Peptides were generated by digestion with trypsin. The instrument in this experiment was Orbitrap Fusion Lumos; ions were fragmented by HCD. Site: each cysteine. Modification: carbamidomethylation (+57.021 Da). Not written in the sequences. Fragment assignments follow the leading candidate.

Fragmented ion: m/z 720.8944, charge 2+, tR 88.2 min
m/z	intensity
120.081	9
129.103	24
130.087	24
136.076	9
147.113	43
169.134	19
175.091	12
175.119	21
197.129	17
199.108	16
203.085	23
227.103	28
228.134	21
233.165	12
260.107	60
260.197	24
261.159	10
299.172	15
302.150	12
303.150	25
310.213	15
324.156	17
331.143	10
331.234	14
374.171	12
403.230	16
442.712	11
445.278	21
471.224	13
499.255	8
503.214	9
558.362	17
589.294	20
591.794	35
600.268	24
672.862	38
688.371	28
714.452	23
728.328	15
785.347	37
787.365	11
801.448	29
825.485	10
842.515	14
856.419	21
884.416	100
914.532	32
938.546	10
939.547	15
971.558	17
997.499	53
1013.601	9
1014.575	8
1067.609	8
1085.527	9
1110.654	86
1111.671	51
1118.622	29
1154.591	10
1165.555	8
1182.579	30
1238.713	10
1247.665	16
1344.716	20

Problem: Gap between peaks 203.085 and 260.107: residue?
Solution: Observed 57.022, residue mass 57.021, matched to glycine (G).

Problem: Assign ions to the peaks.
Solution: 175.091 is a2; 175.119 is y1; 203.085 is b2; 260.107 is b3; 303.150 is a4; 310.213 is internal PVL; 331.143 is b4; 403.230 is y3; 589.294 is y5; 801.448 is y7; 914.532 is y8; 1013.601 is y9; 1110.654 is y10; 1238.713 is y12

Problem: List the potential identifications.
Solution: MAGAPVLLVADIDR, probability 90%